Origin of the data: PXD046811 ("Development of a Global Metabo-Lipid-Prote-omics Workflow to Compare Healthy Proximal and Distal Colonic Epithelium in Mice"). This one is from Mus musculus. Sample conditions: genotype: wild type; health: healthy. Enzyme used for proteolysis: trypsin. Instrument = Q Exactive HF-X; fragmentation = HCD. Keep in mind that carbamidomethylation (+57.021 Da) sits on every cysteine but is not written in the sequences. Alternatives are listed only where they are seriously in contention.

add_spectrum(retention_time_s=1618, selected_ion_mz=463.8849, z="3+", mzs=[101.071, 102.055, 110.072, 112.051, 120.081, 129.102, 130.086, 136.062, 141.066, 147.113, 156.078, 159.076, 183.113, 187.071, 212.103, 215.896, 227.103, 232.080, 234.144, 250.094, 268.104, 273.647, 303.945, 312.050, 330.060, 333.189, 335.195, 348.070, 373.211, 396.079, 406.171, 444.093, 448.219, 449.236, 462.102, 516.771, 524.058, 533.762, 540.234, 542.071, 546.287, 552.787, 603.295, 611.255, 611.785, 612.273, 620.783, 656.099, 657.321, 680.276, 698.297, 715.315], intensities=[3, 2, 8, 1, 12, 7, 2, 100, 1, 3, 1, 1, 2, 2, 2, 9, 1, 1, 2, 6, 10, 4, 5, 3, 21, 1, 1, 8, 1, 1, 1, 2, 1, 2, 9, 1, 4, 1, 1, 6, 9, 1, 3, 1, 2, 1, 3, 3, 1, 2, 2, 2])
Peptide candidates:
- ENTHFSQPNSTK (90%)
Calculated mass: 1388.6321 Da; Precursor mass error: +0.6 ppm; Share of listed intensity explained: 21%; Bonds covered: 4 of 11; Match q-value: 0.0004; From protein: Fragile X messenger ribonucleoprotein 1 (Fmr1, P35922); Residues: 360-371; Taxon: Mus musculus; Measured neutral mass: 1388.633 Da
Marked peaks: immonium Q at 101.071 | a1 at 102.055 | immonium H at 110.072 | immonium F at 120.081 | y1-H2O at 129.102 | y1-NH3 at 130.086 | y1 at 147.113 | y5^2 at 273.647 | y3 at 335.195 | y4 at 449.236 | y5 at 546.287 | b5-H2O at 611.255 | y6-NH3 at 657.321 | b6-H2O at 698.297